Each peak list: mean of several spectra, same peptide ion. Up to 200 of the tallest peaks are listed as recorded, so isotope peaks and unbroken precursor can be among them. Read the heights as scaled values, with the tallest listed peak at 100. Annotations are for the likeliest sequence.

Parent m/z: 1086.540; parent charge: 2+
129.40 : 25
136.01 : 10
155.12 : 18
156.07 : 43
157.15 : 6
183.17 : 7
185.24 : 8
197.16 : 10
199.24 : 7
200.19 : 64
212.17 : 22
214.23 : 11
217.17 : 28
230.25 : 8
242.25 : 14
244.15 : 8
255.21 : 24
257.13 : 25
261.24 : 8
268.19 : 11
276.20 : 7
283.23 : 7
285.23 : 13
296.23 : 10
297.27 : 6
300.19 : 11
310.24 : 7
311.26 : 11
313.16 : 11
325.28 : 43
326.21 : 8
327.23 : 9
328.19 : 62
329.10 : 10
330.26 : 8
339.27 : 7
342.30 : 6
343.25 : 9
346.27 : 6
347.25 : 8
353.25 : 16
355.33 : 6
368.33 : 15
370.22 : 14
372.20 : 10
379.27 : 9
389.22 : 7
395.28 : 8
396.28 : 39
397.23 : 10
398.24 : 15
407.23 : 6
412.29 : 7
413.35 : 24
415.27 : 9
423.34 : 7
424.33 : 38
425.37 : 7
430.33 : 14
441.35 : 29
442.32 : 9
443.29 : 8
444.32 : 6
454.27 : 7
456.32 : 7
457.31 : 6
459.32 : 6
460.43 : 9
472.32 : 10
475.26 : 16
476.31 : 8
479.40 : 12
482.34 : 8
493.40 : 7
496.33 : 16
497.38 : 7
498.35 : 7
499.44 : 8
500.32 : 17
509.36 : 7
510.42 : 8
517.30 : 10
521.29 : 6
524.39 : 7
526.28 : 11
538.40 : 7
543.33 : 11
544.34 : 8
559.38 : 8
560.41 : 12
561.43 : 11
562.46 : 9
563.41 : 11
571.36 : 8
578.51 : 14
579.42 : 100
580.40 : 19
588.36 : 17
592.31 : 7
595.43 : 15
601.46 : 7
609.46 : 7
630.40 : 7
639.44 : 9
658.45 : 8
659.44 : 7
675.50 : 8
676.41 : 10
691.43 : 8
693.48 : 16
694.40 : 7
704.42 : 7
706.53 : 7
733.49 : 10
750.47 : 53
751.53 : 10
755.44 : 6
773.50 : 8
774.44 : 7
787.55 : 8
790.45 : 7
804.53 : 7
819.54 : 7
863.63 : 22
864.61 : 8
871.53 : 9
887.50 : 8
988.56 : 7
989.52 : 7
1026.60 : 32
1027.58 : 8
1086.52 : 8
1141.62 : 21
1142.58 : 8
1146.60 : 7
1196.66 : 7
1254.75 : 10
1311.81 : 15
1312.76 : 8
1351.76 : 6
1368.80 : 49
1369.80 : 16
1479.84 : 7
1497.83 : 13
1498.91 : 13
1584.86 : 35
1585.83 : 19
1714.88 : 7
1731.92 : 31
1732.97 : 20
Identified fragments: y1 +H at 156.07; y2 +V at 255.21; y3 +L at 368.33; y4 +N at 482.34; y5 +P at 579.42; y6 +N at 693.48; y7 +G at 750.47; y8 +L at 863.63; y9 +Y at 1026.60; y10 +D at 1141.62; y11 +L at 1254.75; y12 +G at 1311.81; y13 +G at 1368.80; y14 +E at 1497.83; y15 +S at 1584.86; y16 +F at 1731.92; b3 +AGA at 200.19; b4 +Q at 328.19; b5 +I at 441.35; b6 +F at 588.36; b7 +S at 675.50; b8 +E at 804.53; b12 at 1146.60; y6-NH3 at 676.41; y7-NH3 at 733.49; y13-NH3 at 1351.76; y16-NH3 at 1714.88; b3-NH3 at 183.17; b4-H2O at 310.24; b4-NH3 at 311.26; b5-H2O at 423.34; b5-NH3 at 424.33; b7-NH3 at 658.45; a4 at 300.19; a5 at 413.35; a6 at 560.41; imm. Y at 136.01; b5-NH3 isotope at 425.37; b5 isotope at 442.32; y5 isotope at 580.40; y6 isotope at 694.40; y7 isotope at 751.53; y8 isotope at 864.61; y9 isotope at 1027.58; y10 isotope at 1142.58; y12 isotope at 1312.76; y13 isotope at 1369.80; y14 isotope at 1498.91; y15 isotope at 1585.83; y16 isotope at 1732.97
Proposed sequence: AGAQIFSEGGLDYLGNPNLVH
Confidence: 0.99
Theoretical neutral mass: 2171.0647 Da
Matched intensity: 50%
Order not fixed by the main ion series: A1-A3

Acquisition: The sample originates from Zea mays. The peptide ions were fragmented by HCD. Fragment tolerance: 0.5 m/z.